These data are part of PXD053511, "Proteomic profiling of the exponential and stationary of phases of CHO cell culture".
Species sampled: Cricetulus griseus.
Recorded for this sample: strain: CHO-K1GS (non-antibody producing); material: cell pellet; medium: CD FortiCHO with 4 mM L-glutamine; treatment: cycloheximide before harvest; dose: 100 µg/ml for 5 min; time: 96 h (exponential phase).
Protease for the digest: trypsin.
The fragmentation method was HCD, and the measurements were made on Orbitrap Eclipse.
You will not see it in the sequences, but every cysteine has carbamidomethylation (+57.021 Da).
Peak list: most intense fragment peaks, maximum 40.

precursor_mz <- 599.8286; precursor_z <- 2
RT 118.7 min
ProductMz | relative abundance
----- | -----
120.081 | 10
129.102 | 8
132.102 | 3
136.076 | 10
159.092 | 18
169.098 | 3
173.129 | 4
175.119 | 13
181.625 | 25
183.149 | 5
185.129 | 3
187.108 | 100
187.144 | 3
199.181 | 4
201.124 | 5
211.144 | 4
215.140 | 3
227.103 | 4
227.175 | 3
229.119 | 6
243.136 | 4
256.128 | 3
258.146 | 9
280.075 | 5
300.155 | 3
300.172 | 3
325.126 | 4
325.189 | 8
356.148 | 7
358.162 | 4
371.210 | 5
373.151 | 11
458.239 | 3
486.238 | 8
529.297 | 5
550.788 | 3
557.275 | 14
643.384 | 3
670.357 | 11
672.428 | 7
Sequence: ADWLALLGTAPA
P(correct): 99%
Not ruled out: none in contention
Calculated mass: 1197.6394 Da
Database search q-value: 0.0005
Neutral mass: 1197.643 Da
Fragment annotation:
* 187.11 = y2
* 258.15 = y3
* 529.30 = y6
* 373.15 = b3
* 486.24 = b4
* 557.28 = b5
* 670.36 = b6
* 169.10 = y2-18
* 458.24 = a4
* 185.13 = int. LA
* 199.18 = int. LL-28
* 227.18 = int. LL
* 300.17 = int. WL
* 371.21 = int. WLA
* 159.09 = W immonium